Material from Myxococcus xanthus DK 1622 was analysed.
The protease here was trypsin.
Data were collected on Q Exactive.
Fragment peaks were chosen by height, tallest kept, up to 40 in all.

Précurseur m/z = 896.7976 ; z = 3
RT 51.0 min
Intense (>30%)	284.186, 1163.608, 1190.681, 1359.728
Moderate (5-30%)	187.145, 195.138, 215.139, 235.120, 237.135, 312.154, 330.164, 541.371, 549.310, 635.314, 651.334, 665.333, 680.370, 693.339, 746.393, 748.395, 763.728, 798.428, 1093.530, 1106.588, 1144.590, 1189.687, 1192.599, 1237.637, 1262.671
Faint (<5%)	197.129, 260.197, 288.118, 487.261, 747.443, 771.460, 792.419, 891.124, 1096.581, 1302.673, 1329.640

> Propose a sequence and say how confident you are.
ITDAPHLVMDVHPVGTEEVVFLNR
Confidence: 0.99
Not ruled out: none

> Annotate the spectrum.
187.145: a2
197.129: b2-18
215.139: b2
235.120: internal PH
237.135: internal VH
288.118: internal TDA
312.154: b3-18
330.164: b3
549.310: y4
635.314: b6
665.333: b12^2+
680.370: y12^2+
693.339: internal PHLVMD
747.443: y6
748.395: b7
798.428: y14^2+
891.124: p-17^3+
1093.530: b10
1106.588: y9
1144.590: y20^2+
1163.608: y10
1192.599: b11
1237.637: y22^2+
1262.671: y11
1329.640: b12
1359.728: y12

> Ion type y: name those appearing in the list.
y4, y6, y9, y10, y11, y12, y14, y20 and y22.

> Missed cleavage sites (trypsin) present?
The peptide contains none.

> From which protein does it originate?
Uncharacterized protein (MXAN_4181, Q1D4R7), residues 556 to 579.

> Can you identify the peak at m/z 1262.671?
Identity of m/z 1262.671: y11 - the last 11 residues (VGTEEVVFLNR), charge 1+.